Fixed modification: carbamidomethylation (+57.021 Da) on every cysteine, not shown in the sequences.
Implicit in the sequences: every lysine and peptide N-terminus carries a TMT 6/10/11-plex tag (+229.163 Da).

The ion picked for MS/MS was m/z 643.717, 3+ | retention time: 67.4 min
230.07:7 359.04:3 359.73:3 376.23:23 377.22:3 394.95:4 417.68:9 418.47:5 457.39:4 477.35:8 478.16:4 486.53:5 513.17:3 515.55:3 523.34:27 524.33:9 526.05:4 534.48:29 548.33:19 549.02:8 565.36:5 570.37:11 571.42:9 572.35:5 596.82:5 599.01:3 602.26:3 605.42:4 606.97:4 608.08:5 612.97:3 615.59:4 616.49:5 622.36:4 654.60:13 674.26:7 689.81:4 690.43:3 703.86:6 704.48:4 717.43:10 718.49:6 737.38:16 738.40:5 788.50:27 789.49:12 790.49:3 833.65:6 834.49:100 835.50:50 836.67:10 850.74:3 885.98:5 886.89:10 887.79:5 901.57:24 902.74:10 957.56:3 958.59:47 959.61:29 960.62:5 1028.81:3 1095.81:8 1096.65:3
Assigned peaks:
y1 +K 376.23
y2 +F 523.34
y3 +V 622.36
y5 +PD 834.49
y5^2 417.68
y9^2 606.97
b2 +NI 457.39
b3 +L 570.37
b4 +F 717.43
b5 +A 788.50
b6 +I 901.57
b7 +G 958.59
b8^2 +H 548.33
b9^2 +P 596.82
b10^2 +D 654.60
b11^2 +V 703.86
y3-NH3 605.42
y6-H2O^2 477.35
y4 or y11^2 737.38
y1 iso1 377.22
y2 iso1 524.33
b4 iso1 718.49
b5 iso1 789.49
y5 iso1 835.50
b6 iso1 902.74
b7 iso1 959.61
Sequences that fit: {"NILFAIGHPDVFK": "99%"}
Elemental formula: C87[13C]8H147N19[15N]2O21; Monoisotopic mass: 1928.1289 Da; Intensity explained: 70%; Bonds covered: 11 of 12; Organism: Pelagomonas calceolata; Residues whose order the peaks leave open: N1-I2

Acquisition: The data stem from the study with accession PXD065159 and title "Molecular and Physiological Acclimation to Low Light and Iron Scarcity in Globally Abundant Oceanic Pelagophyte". Species of origin: Pelagomonas calceolata. Sample details: strain: CCMP1756; material: cells; medium: Aquil synthetic seawater; mixed conditions: iron replete, deplete and resupply at high and low light, day and night, plus pooled reference; fraction: 4. Digestion: trypsin. Setup: LTQ Orbitrap Velos, CID. Fragments were measured at unit resolution, so match them within 0.5 m/z.